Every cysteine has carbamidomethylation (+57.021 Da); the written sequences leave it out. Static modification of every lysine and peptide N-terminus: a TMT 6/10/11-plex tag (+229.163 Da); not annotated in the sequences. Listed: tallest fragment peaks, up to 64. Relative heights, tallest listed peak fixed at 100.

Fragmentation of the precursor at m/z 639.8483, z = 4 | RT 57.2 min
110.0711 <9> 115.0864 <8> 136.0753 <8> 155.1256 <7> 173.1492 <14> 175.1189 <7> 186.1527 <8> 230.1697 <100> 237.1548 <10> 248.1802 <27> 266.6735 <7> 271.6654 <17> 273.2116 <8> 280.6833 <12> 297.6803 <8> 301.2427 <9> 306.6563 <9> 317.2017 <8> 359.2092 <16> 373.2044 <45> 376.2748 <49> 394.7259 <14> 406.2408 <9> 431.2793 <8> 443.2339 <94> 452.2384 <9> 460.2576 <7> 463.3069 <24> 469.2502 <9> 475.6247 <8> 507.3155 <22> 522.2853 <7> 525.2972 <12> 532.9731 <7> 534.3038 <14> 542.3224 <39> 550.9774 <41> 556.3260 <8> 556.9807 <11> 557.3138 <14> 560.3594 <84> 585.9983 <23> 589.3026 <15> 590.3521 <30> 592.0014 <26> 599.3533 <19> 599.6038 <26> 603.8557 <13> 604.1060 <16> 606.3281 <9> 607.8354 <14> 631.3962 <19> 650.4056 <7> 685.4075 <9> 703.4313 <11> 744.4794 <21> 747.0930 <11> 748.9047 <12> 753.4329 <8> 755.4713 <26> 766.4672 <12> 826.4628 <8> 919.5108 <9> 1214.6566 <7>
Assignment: ETERAS[Phospho]PIKM[Oxidation]DLAPSK
P(correct): 99%
Elemental formula: C99[13C]12H190N24[15N]3O36PS
Calculated mass: 2555.3639 Da
Precursor mass error: +0.1 ppm
Intensity explained: 41%
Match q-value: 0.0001
From protein: Microtubule-associated protein 4 (MAP4, P27816)
Species: Homo sapiens
Observed mass: 2555.364 Da
Peak identities: 230.1697: intact tag; 280.6833: y3++; 359.2092: b1+; 373.2044: b4++; 376.2748: y1+; 443.2339: b6-H3PO4++; 460.2576: b2+; 463.3069: y2+; 560.3594: y3+; 589.3026: b3+; 631.3962: y4+; 744.4794: y5+

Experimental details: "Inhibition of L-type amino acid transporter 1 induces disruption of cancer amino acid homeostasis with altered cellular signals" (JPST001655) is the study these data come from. Species of origin: Homo sapiens. Sample details: material: biliary tract cancer cells; strain: KKU-100; time: 15 min; extract: Fe(III)-IMAC phosphopeptide enrichment. Enzymatic digestion was performed using trypsin. Instrument | Q Exactive.